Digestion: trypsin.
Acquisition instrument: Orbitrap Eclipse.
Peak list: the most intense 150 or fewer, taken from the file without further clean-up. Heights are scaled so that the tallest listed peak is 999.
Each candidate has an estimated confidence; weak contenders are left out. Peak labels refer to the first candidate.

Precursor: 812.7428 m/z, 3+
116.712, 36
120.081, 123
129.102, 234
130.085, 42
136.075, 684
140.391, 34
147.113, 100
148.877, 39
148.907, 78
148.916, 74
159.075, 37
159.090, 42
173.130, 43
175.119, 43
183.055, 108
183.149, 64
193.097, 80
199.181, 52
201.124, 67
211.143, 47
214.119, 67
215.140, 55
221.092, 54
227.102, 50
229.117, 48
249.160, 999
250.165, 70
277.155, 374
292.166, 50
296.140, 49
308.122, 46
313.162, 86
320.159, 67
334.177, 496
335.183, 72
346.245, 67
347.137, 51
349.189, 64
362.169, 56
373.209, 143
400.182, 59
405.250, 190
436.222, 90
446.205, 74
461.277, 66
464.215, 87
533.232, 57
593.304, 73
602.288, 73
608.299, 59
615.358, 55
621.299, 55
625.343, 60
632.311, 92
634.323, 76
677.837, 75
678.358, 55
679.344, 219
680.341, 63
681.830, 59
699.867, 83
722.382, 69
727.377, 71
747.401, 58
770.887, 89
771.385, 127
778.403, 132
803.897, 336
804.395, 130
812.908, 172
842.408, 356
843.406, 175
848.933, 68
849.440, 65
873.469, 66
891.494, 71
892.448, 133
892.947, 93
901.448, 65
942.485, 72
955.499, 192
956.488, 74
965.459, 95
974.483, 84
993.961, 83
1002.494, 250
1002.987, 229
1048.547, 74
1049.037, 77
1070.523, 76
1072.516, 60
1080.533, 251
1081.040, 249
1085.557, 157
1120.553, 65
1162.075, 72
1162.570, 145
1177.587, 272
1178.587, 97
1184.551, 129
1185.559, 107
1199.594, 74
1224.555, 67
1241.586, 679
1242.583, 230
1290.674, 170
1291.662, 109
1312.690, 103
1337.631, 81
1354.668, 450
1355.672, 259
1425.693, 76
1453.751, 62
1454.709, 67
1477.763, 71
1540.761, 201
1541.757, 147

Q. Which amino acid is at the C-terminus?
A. K = lysine.

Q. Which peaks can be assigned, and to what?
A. y1-H2O 129.102 | y1-NH3 130.085 | immonium Y 136.075 | y1 147.113 | internal-YG-CO 193.097 | internal-DI-CO 201.124 | internal-GVG 214.119 | internal-YG 221.092 | internal-DI 229.117 | a2 249.160 | a2 13C 250.165 | b2 277.155 | y5-NH3++ 296.140 | internal-GYS 308.122 | internal-YGV 320.159 | b3 334.177 | b3 13C 335.183 | y3 346.245 | internal-LGND 400.182 | y4 461.277 | y5 608.299 | y11++ 621.299 | y12++ 677.837 | y6 679.344 | y13++ 727.377 | y14++ 770.887 | y14++ 13C 771.385 | y7 842.408 | y7 13C 843.406 | y16++ 848.933 | y16++ 13C 849.440 | y8-CH4SO 891.494 | y17++ 892.448 | y17++ 13C 892.947 | y8 955.499 | y19++ 1002.494 | y19++ 13C 1002.987 | y9 1070.523 | y21++ 1080.533 | y21++ 13C 1081.040 | y22++ 1162.075 | y22++ 13C 1162.570 | y11-CH4SO 1177.587 | y11-CH4SO 13C 1178.587 | y10 1184.551 | y10 13C 1185.559 | y11-NH3 1224.555 | y11 1241.586 | y11 13C 1242.583 | y12-CH4SO 1290.674 | y12-NH3 1337.631 | y12 1354.668 | y12 13C 1355.672 | y13 1453.751 | y14 1540.761 | y14 13C 1541.757

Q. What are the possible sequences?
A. IYGVGYSGVSVLGNDIYAM[+15.9949]DAKK (prob. 0.99)

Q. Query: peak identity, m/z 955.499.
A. At m/z 955.499 the ion is y8, which denotes the last 8 residues (IYAMDAKK), charge 1+.

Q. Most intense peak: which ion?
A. You are looking at a2 at m/z 249.160, which corresponds to the first 2 residues (IY), charge 1+, minus CO.

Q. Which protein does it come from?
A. Small ribosomal subunit protein uS5c (KIW84_072995, A0A9D4ZVY5, Pisum sativum), residues 116 to 138.

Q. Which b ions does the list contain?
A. b2 and b3.